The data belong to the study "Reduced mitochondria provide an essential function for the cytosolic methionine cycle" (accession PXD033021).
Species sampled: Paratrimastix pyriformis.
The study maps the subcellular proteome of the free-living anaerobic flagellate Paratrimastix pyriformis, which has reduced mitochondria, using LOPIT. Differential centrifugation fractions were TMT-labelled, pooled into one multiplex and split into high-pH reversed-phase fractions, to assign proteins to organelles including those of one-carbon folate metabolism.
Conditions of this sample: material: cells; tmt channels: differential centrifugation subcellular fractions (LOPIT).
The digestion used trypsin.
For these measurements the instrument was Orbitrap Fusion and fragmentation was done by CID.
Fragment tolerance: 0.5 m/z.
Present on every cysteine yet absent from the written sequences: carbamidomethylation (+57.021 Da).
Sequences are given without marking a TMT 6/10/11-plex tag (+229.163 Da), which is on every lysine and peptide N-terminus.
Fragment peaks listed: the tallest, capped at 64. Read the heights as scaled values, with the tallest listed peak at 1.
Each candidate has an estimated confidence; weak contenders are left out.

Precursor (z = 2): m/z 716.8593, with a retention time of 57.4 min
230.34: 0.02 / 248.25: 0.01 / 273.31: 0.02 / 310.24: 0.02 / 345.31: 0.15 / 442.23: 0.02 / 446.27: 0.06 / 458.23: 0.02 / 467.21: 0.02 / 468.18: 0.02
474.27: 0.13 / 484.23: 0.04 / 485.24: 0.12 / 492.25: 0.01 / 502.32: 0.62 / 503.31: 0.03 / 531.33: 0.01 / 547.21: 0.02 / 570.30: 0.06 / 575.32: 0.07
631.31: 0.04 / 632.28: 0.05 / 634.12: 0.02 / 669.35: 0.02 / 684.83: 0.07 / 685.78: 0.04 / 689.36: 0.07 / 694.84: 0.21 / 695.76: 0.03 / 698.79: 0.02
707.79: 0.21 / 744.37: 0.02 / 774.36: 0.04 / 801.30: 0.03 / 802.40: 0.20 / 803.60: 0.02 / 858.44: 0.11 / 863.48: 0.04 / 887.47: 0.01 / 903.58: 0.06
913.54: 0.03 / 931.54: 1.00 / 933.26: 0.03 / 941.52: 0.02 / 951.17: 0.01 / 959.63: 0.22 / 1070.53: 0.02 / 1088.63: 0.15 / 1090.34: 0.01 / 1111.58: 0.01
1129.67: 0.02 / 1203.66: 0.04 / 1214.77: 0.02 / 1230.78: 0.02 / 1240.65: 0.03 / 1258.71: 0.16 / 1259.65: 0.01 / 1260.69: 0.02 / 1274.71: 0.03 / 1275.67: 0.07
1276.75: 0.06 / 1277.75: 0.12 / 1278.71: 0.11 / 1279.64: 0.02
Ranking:
1. DETGGLEPTER	99%
PTMs: only the fixed ones | Elemental formula: C56[13C]4H98N15[15N]O24 | Explained intensity: 73% | Backbone bonds with an ion: 9 of 10 | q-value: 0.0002 | Protein: Small nuclear ribonucleoprotein Sm D1 (PAPYR_10527, A0ABQ8UAQ5) | Measured neutral mass: 1431.704 Da
Annotation:
931.54  b7
502.32  y4
959.63  y9
707.79  precursor-H2O^2
802.40  b6
1258.71  b10
345.31  b1
1088.63  y10
474.27  b2
485.24  y4-NH3
858.44  y8
689.36  b5
575.32  b3
903.58  a7
446.27  a2
632.28  b4
484.23  y4-H2O
631.31  y5
503.31  y4 iso1
913.54  b7-H2O
1240.65  b10-H2O
1070.53  y10-H2O
1129.67  b9
803.60  b6 iso1
941.52  y9-H2O
1259.65  b10 iso1
1111.58  b9-H2O